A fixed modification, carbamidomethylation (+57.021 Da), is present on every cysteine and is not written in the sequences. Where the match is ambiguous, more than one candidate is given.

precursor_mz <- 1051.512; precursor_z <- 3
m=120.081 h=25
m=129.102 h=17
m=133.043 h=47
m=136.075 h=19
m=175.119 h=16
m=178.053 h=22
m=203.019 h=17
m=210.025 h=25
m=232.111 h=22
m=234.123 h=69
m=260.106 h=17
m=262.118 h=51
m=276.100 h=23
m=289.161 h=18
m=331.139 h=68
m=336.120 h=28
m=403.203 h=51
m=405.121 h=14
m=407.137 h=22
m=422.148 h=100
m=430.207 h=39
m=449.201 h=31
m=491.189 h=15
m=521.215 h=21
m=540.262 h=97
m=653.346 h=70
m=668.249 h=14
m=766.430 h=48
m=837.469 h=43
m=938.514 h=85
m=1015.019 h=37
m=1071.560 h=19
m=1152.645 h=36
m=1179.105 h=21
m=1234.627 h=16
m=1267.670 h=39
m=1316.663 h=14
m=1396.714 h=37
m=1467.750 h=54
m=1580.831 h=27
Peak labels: 175.119 [y1], 289.161 [y2], 403.203 [y3], 540.262 [y4], 653.346 [y5], 766.430 [y6], 837.469 [y7], 938.514 [y8], 1152.645 [y10], 1267.670 [y11], 1396.714 [y12], 1467.750 [y13], 1580.831 [y14], 1015.019 [y18^2], 1071.560 [y19^2], 1179.105 [y21^2], 1316.663 [y23^2], 262.118 [b2], 422.148 [b3], 521.215 [b4], 668.249 [b5], 1234.627 [y22-NH3^2], 405.121 [b3-NH3], 234.123 [a2], 232.111 [int(CV-CO)], 260.106 [int(CV)], 276.100 [int(M(+15.99)Q)], 336.120 [int(GYD)], 449.201 [int(IGYD)], 491.189 [int(M(+15.99)QSQ)], 120.081 [imm. F], 133.043 [imm. C(cam)], 136.075 [imm. Y]
Top candidate: NFCVM(+15.99)QSQIGYDILAEDTITALLHNNR
Chance of being right: 99%
Modified residues: oxidation on M5; Formula: C135H214N38O45S2; Monoisotopic mass: 3151.5067 Da; Matched intensity: 85%; Cleavages seen: 20 of 26; Protein: Inositol 1,4,5-trisphosphate-gated calcium channel ITPR2 (Itpr2, Q9Z329); Position in protein: 577-603; Species: Mus musculus

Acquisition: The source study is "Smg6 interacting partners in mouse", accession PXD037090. The origin of the sample is Mus musculus. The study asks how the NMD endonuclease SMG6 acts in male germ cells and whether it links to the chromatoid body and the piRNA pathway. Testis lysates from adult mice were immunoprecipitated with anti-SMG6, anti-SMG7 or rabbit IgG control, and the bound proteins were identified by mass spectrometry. The digestion used trypsin. How were the spectra acquired? On LTQ Orbitrap Elite, using HCD.